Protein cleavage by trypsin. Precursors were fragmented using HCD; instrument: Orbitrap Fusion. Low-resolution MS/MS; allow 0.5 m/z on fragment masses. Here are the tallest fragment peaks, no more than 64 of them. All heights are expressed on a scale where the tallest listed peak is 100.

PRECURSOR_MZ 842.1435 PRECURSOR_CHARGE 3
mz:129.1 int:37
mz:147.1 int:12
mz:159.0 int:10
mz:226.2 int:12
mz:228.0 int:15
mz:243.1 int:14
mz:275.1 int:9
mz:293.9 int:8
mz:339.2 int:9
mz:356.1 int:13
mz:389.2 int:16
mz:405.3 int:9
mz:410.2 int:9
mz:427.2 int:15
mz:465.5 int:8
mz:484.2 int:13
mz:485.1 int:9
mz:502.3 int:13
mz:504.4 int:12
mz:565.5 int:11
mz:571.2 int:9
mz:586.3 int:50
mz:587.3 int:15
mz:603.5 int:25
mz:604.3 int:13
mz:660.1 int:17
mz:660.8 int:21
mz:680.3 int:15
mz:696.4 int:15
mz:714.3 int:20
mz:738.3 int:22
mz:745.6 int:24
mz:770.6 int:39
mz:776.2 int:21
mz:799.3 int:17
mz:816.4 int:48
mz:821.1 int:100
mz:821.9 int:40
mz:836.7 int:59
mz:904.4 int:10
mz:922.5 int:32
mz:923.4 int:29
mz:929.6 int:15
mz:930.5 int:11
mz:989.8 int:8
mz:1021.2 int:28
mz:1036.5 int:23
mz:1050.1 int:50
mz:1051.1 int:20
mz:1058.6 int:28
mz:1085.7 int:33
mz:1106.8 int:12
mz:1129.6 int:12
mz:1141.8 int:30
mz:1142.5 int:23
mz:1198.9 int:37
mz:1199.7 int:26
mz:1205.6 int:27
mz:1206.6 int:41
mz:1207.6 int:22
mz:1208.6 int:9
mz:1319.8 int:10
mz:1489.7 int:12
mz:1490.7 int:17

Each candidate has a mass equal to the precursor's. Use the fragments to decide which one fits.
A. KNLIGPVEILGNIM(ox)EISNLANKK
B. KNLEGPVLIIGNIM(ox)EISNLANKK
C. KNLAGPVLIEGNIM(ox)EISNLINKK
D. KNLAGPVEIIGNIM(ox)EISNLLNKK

(D)
Number of matched b and y ions: 8 for A, 10 for B, 24 for C and 26 for D.

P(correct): 0.99
Ions assigned:
  129.1 y1-H2O
  147.1 y1
  243.1 b2
  275.1 y2
  339.2 b3-NH3
  356.1 b3
  389.2 y3
  405.3 b8++
  410.2 b4-NH3
  427.2 b4
  465.5 y8++
  484.2 b5
  502.3 y4
  660.8 b13++
  680.3 b7
  745.6 y13++
  799.3 y7-NH3 or y22+++
  816.4 y7
  904.4 b9-H2O
  922.5 b9
  929.6 y8
  930.5 y8 isotope
  1021.2 y18++
  1058.6 y9
  1141.8 y21++
  1198.9 y22++
  1205.6 y10
  1206.6 b12
  1207.6 b12 isotope
  1319.8 b13
  1489.7 y13